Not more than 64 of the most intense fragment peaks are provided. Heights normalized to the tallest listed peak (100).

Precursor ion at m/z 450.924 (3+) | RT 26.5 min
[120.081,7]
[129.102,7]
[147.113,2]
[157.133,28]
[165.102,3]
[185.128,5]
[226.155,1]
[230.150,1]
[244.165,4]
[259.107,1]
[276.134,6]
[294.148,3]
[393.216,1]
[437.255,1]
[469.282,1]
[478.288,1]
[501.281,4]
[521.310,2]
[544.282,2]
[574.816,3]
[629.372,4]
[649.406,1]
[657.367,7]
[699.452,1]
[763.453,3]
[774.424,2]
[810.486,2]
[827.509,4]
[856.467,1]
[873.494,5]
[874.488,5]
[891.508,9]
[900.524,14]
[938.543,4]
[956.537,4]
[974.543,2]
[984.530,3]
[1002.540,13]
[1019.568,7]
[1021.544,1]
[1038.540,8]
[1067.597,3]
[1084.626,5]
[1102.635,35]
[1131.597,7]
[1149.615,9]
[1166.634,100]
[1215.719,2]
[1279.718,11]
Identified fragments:
ion	m/z
y1 +K	147.113
y2 +M[Oxidation]	294.148
y3 +V	393.216
y4 +K	521.310
y5 +K	649.406
y6 +N	763.453
y7 +Q	891.508
y8 +Q	1019.568
y9 +F	1166.634
y10 +I	1279.718
b2 +AI	185.128
y1-18	129.102
y2-64	230.150
y6-64	699.452
y7-64	827.509
y7-17	874.488
y8-17	1002.540
y9-64	1102.635
y9-17	1149.615
y10-64	1215.719
a2	157.133
internal-FQ	276.134
imm(F)	120.081
Interpretation: AIFQQNKKVM[Oxidation]K (99%)
Modified residues: oxidation on M10
Chemical formula: C60H103N17O16S
Monoisotopic mass: 1349.7489 Da
Share of listed intensity explained: 74%
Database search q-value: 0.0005
Protein's organism: Homo sapiens
Observed mass: 1349.750 Da
Stretches of unproven order: none

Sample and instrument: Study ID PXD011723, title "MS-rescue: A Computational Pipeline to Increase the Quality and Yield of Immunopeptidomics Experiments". The sample analysed here came from Homo sapiens. Immunopeptidomics of the Jurkat T-cell leukemia line, in which HLA class I peptides were isolated after cell lysis with different detergents at concentrations above or below their critical micelle concentration. The data serve to test a computational pipeline that refines peptide-spectrum assignment using the HLA allele binding specificities of the cell line. The sample: strain: Jurkat; material: cells; health: T-cell acute lymphoblastic leukemia; treatment: lysis with Triton X-100; dose: 0.113% (w/v); detergent concentration: high relative to critical micelle concentration; extract: HLA class I immunoprecipitation (W6/32); fraction: pooled odd fractions. No protease was used to prepare these peptides. Measurements were performed with Orbitrap Fusion Lumos as the instrument.